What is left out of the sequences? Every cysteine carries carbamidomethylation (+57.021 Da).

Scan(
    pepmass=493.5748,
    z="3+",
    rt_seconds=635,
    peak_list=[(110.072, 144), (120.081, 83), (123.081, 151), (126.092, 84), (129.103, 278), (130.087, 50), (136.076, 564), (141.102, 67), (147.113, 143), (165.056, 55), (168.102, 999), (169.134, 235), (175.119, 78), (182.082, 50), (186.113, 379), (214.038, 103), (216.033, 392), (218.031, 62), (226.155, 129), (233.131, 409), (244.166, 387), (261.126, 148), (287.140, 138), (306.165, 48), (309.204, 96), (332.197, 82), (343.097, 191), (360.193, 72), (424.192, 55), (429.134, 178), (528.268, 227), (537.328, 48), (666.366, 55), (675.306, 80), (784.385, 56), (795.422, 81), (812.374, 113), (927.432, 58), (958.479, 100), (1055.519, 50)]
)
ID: M[Oxidation]LYPYEERHPK, probability 99%
Modified residues: oxidation on M1; Explained intensity: 45%; Bond coverage: 8 of 10; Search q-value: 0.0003; Order not shown by the fragments: M1-L2, R8-H9
Fragment ions: y1 at 147.113, y2 at 244.166, y4 at 537.328, y5 at 666.366, y6 at 795.422, y7 at 958.479, y8 at 1055.519, y8 2+ at 528.268, b2 at 261.126, b3 at 424.192, y1-H2O at 129.103, y1-NH3 at 130.087, y2-H2O at 226.155, b3-CH4SO at 360.193, a2 at 233.131, PYEERH internal at 812.374, immonium H at 110.072, immonium Y at 136.076

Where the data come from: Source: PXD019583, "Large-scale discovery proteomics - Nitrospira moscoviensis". The biological material was derived from Nitrospira moscoviensis. Recorded for this sample: strain: M-1; genome: NZ_CP011801.1; material: cells; medium: NOB mineral salts medium with nitrite; setting: membrane bioreactor, steady state; extract: membrane protein fraction (DDM solubilised). Protease used: trypsin. Data acquired on Q Exactive.